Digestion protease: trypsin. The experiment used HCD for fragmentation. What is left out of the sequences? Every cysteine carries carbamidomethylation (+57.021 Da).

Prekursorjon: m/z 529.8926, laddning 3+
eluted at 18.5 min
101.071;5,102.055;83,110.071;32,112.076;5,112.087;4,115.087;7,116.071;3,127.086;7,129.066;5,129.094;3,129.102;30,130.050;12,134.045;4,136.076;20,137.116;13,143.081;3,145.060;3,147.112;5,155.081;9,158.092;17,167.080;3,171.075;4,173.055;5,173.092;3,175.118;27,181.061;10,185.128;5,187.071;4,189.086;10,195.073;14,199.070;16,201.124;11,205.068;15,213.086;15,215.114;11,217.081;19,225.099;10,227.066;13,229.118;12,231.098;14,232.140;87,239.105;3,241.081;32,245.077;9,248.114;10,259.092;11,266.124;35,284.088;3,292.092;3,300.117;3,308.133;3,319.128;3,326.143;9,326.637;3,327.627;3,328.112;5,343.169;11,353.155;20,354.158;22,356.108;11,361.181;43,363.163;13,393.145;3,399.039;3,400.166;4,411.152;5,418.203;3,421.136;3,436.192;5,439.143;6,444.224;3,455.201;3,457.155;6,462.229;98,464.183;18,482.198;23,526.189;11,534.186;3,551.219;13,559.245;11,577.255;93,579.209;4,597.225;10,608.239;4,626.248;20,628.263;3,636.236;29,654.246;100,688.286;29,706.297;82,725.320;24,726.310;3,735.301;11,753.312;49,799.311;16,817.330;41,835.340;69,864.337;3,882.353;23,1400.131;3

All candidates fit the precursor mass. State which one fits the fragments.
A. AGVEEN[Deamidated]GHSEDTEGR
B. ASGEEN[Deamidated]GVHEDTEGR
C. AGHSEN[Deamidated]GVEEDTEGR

Candidate C: AGHSEN[Deamidated]GVEEDTEGR. b and y ions matched in the spectrum: 8 for A, 7 for B and 16 for C.

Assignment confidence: secure, 99%
Fragment assignments: 175.118 y1, 232.140 y2, 361.181 y3, 462.229 y4, 577.255 y5, 706.297 y6, 835.340 y7, 129.066 b2, 266.124 b3, 353.155 b4, 482.198 b5, 597.225 b6, 654.246 b7, 327.627 b7 2+, 753.312 b8, 882.353 b9, 158.092 y1-NH3, 215.114 y2-NH3, 343.169 y3-H2O, 559.245 y5-H2O, 688.286 y6-H2O, 817.330 y7-H2O, 248.114 b3-H2O, 464.183 b5-H2O, 579.209 b6-H2O, 636.236 b7-H2O, 735.301 b8-H2O, 101.071 a2, 626.248 a7, 725.320 a8, 145.060 int(N[Deamidated]G-CO), 173.055 int(N[Deamidated]G), 187.071 int(EG), 189.086 int(SE-CO), 199.070 int(SE-H2O), 201.124 int(VE-CO), 213.086 int(TE-H2O), 217.081 int(SE), 225.099 int(HS), 227.066 int(EN[Deamidated]-H2O), 229.118 int(VE), 231.098 int(TE), 241.081 int(EE-H2O), 245.077 int(EN[Deamidated]), 259.092 int(EE), 102.055 immonium E, 110.071 immonium H, 112.087 immonium R-NH3